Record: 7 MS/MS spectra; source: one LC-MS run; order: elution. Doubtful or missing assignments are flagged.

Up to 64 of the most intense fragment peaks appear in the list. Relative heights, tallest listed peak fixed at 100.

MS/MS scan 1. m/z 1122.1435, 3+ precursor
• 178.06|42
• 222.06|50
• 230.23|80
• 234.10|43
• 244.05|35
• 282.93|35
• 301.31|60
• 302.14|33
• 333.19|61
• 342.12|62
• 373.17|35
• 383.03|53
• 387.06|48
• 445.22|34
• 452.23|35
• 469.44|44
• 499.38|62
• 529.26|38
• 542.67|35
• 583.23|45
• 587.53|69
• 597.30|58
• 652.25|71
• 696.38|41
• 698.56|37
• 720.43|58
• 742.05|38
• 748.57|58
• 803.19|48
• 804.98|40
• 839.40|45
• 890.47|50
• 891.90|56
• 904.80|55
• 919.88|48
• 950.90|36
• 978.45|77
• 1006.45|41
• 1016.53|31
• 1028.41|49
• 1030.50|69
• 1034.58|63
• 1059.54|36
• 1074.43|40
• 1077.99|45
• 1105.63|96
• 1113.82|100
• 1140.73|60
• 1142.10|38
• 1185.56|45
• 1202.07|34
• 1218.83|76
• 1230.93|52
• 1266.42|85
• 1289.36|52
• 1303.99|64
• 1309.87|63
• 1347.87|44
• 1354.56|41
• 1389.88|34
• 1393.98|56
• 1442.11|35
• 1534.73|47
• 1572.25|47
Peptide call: no confident match

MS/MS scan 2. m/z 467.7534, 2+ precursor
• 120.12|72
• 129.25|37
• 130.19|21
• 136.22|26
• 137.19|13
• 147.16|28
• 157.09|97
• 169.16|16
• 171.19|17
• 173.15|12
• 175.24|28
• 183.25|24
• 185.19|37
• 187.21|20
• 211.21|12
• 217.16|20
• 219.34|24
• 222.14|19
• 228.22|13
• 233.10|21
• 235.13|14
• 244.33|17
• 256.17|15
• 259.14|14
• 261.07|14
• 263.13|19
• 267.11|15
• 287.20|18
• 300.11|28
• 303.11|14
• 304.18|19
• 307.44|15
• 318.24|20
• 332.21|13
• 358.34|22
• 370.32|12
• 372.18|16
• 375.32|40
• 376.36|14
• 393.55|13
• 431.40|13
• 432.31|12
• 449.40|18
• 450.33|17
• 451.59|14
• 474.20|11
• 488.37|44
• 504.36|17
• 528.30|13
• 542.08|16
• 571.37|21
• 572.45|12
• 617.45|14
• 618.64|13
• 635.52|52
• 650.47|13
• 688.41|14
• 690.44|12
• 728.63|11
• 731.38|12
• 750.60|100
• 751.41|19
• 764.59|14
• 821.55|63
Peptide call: unassigned

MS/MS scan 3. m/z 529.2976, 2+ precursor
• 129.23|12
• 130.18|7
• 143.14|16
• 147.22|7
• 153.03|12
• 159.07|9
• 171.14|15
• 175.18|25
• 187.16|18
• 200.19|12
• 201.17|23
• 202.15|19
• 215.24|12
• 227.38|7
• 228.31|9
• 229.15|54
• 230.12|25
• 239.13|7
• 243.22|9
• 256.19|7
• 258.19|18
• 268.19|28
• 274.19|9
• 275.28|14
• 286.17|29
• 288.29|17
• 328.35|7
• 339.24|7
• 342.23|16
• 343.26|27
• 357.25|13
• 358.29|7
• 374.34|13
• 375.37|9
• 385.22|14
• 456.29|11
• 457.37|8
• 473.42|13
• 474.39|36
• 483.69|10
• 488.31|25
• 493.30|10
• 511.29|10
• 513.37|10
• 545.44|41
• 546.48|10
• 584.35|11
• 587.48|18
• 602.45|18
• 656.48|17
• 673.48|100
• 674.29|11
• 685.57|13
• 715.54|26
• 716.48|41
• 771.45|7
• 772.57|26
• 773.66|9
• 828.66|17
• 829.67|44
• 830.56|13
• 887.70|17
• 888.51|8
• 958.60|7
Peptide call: NDLLEVVQK
Confidence: high, 98%
Fragment matches:
y(1)-18: 129.23
y(1): 147.22
b(2): 230.12
y(2)-17: 258.19
y(2): 275.28
b(3): 343.26
y(3)-17: 357.25
y(3): 374.34
b(4): 456.29
y(4): 473.42
y(5): 602.45
a(6): 656.48
y(6): 715.54
y(7): 828.66

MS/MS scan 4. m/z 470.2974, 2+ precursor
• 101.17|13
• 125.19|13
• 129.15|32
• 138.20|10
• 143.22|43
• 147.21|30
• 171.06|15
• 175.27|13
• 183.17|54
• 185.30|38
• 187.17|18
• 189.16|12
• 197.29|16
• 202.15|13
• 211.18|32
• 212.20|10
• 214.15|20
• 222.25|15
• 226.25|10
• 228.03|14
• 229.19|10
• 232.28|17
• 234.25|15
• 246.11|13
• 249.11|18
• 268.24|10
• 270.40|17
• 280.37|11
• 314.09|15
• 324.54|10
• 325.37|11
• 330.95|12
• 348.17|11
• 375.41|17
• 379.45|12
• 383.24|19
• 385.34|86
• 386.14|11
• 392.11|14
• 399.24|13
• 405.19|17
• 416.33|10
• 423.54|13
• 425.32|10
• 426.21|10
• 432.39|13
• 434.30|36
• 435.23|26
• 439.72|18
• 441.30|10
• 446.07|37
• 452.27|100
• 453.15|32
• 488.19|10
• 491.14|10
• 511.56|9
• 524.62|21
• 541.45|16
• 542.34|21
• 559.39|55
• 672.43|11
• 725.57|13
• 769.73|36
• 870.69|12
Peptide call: GLPILAEVK
Confidence: high, 99%
Fragment matches:
y(1)-18: 129.15
a(2): 143.22
y(1): 147.21
b(2): 171.06
y(2): 246.11
b(3): 268.24
y(5)^2: 280.37
y(3): 375.41
y(7)^2: 385.34
y(4): 446.07
y(5)-18: 541.45
y(5): 559.39
y(6): 672.43
y(7): 769.73

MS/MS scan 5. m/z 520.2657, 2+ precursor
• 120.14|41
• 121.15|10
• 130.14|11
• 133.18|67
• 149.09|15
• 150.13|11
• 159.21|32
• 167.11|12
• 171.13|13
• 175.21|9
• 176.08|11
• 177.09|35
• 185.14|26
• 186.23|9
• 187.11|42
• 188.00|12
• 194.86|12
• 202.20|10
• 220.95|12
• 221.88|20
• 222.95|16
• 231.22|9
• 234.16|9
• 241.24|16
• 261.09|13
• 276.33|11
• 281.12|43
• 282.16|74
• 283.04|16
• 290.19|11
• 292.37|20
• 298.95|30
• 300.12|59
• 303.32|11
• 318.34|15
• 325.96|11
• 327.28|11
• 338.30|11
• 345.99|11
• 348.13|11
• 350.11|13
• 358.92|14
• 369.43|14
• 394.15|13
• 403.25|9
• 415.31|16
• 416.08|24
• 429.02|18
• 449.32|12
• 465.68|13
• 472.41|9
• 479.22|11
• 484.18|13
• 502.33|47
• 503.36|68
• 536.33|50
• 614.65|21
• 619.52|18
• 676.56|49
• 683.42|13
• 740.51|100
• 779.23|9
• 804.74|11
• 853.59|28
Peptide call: no reliable match

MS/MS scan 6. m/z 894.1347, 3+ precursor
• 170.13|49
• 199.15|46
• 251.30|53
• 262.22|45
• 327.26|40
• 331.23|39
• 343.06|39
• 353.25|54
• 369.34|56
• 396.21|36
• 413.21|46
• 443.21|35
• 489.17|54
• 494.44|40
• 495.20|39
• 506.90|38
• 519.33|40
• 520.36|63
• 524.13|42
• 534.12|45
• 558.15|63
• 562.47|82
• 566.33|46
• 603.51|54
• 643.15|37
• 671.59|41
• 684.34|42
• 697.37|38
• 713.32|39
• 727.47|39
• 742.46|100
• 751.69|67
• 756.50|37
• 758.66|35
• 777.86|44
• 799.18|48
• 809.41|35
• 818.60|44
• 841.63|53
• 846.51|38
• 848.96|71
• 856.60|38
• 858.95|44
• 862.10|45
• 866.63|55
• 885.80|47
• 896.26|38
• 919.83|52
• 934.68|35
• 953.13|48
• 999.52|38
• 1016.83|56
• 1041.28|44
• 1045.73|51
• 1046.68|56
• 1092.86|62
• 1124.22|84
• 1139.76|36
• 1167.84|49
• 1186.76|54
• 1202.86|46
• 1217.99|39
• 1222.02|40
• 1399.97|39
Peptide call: no peptide assigned

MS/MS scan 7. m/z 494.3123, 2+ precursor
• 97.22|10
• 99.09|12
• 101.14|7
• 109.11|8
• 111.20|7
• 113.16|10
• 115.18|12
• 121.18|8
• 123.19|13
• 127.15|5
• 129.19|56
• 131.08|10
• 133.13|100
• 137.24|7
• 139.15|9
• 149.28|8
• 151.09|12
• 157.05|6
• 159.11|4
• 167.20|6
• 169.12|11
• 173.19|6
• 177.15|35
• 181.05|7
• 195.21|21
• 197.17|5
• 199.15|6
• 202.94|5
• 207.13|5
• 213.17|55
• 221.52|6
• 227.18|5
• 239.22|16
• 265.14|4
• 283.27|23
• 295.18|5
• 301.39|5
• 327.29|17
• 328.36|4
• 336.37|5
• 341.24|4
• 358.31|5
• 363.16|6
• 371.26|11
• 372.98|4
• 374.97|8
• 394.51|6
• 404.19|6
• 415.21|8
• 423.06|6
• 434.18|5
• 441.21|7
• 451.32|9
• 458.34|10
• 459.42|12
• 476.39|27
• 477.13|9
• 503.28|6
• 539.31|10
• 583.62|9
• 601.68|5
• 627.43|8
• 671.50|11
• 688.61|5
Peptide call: unknown

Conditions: Digestion was done with trypsin. Fragmentation: HCD. Fragment tolerance: 0.5 m/z.